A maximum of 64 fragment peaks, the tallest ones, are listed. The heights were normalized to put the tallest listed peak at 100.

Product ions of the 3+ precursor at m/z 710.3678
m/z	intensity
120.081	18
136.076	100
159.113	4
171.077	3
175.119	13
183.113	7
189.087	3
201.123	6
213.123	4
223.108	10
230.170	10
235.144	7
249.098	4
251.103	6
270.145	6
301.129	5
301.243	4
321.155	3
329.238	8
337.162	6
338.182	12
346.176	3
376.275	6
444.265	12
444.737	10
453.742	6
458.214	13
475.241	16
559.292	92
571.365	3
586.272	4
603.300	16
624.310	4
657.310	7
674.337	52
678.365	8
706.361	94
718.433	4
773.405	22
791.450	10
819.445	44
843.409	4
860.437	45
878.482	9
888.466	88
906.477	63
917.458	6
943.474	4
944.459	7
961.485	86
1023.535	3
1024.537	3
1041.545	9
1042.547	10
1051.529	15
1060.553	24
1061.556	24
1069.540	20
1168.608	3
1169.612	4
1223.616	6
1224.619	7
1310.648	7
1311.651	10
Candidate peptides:
#1 [+229.1629]-VDDFLSYVTSVAQHYR: secure, 99%
Theoretical neutral mass: 2128.0792 Da | Mass error: +1.1 ppm
Peaks accounted for:
- 175.119: y1
- 338.182: y2
- 475.241: y3
- 603.300: y4
- 674.337: y5
- 773.405: y6
- 860.437: y7
- 961.485: y8
- 1060.553: y9
- 1223.616: y10
- 1310.648: y11
- 843.409: y14++
- 329.238: b1
- 444.265: b2
- 559.292: b3
- 706.361: b4
- 819.445: b5
- 906.477: b6
- 1069.540: b7
- 1168.608: b8
- 321.155: y2-NH3
- 458.214: y3-NH3
- 586.272: y4-NH3
- 657.310: y5-NH3
- 943.474: y8-H2O
- 944.459: y8-NH3
- 1042.547: y9-H2O
- 888.466: b6-H2O
- 1051.529: b7-H2O
- 301.243: a1
- 678.365: a4
- 791.450: a5
- 878.482: a6
- 1041.545: a7
- 171.077: int(TS-H2O)
- 183.113: int(LS-H2O)
- 189.087: int(TS)
- 201.123: int(LS)
- 223.108: int(SY-CO)
- 251.103: int(SY)
- 301.129: int(HY)
- 337.162: int(AQH)
- 120.081: imm F
- 136.076: imm Y
- 230.170: intact tag
- 1061.556: y9 iso1
- 1169.612: b8 iso1
- 1224.619: y10 iso1
- 1311.651: y11 iso1

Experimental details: The sample originates from Drosophila melanogaster. Recorded for this sample: run type: fraction series; strain: w1118; material: thorax (skeletal muscle), male; mixed conditions: age 1 week and 8 weeks; fraction: 15. The digesting enzyme was trypsin. The mass spectrometer used was Orbitrap Fusion, with HCD as the fragmentation method.